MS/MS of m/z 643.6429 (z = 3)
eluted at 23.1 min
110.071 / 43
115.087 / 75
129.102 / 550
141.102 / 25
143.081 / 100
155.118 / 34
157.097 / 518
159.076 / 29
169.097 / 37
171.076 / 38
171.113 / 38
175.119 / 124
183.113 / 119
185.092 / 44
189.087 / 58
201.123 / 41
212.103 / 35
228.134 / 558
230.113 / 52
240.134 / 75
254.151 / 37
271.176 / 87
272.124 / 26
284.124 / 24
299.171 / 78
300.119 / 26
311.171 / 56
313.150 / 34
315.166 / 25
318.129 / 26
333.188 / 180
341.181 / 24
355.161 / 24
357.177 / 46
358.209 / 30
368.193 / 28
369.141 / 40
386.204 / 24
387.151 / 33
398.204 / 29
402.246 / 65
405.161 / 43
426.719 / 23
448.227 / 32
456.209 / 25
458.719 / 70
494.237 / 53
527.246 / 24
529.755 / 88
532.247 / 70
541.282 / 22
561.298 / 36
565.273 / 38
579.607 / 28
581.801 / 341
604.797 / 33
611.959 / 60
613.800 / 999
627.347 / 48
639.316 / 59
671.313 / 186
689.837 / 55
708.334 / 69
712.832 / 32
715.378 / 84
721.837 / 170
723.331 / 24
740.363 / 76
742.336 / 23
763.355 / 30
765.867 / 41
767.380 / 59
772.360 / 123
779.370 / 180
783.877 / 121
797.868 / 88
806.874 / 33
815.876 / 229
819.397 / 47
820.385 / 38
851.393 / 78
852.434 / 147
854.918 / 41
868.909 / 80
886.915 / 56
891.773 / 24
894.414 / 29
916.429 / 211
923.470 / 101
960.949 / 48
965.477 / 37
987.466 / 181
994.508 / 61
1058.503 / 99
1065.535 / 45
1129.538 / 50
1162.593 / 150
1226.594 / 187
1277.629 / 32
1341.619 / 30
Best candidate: GVAASTTDPAAAHAM[+15.9949]LDSAR, confident
Mods: oxidation on M15
Formula: C78H129N25O30S
Calculated mass: 1927.9058 Da
Backbone bonds with an ion: 16 of 19
Species: Homo sapiens
Neutral mass: 1927.907 Da
What each peak is:
175.119 y1+
333.188 y3+
561.298 y5+
708.334 y6+
779.370 y7+
916.429 y8+
458.719 y8++
987.466 y9+
494.237 y9++
1058.503 y10+
529.755 y10++
1129.538 y11+
565.273 y11++
1226.594 y12+
613.800 y12++
1341.619 y13+
671.313 y13++
721.837 y14++
772.360 y15++
815.876 y16++
851.393 y17++
886.915 y18++
157.097 b2+
228.134 b3+
299.171 b4+
386.204 b5+
852.434 y8-CH4SO+
426.719 y8-CH4SO++
923.470 y9-CH4SO+
994.508 y10-CH4SO+
1065.535 y11-CH4SO+
1162.593 y12-CH4SO+
581.801 y12-CH4SO++
604.797 y12-H2O++
1277.629 y13-CH4SO+
639.316 y13-CH4SO++
689.837 y14-CH4SO++
712.832 y14-H2O++
740.363 y15-CH4SO++
763.355 y15-H2O++
783.877 y16-CH4SO++
806.874 y16-H2O++
819.397 y17-CH4SO++
854.918 y18-CH4SO++
368.193 b5-H2O+
129.102 a2+
271.176 a4+
358.209 a5+
115.087 int AA-CO
141.102 int PA-CO
143.081 int AA
159.076 int AS
169.097 int PA
171.076 int ST-H2O
171.113 int VA
189.087 int ST
212.103 int AAS-H2O
230.113 int AAS
240.134 int PAA
284.124 int DPA
300.119 int TTD-H2O
311.171 int PAAA
318.129 int TTD
355.161 int DPAA
405.161 int STTD
448.227 int PAAAH
110.071 imm(H)

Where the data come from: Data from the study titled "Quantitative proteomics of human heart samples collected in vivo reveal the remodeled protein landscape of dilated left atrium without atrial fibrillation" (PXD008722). organism=Homo sapiens. Sample conditions: material: right atrium biopsy; clinical group: mitral valve regurgitation; fraction: 7. The digesting enzyme was trypsin. These are HCD spectra acquired on Q Exactive.